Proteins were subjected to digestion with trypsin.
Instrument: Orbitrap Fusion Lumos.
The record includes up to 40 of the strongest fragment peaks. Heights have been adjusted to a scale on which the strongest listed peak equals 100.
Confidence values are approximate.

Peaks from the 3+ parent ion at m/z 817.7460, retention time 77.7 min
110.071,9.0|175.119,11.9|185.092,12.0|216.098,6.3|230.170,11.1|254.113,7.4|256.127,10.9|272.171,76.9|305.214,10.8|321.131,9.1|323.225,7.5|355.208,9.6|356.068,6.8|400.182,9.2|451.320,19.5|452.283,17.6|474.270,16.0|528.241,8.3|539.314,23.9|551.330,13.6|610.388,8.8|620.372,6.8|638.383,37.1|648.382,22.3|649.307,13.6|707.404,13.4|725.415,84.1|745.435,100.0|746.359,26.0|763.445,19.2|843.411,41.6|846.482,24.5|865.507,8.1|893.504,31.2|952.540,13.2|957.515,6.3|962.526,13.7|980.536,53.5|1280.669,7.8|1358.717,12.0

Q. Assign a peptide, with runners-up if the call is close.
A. {"[TMTpro]-FSVSPASPSSQQTPPPVT[Phospho]PR": "near certain, 99%"}

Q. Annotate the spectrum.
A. 175.119 = y1, 185.092 = SP internal, 216.098 = SQ internal, 256.127 = SPA internal, 272.171 = y2, 305.214 = tag ion, 355.208 = y3-H3PO4, 400.182 = PSSQ internal, 452.283 = b1, 528.241 = PSSQQ internal, 539.314 = b2, 551.330 = y5-H3PO4, 610.388 = a3, 620.372 = b3-H2O, 638.383 = b3, 648.382 = y6-H3PO4, 649.307 = y5, 707.404 = b4-H2O, 725.415 = b4, 745.435 = y7-H3PO4, 746.359 = y6, 843.411 = y7, 846.482 = y8-H3PO4, 865.507 = a6, 893.504 = b6, 952.540 = a7, 962.526 = b7-H2O, 980.536 = b7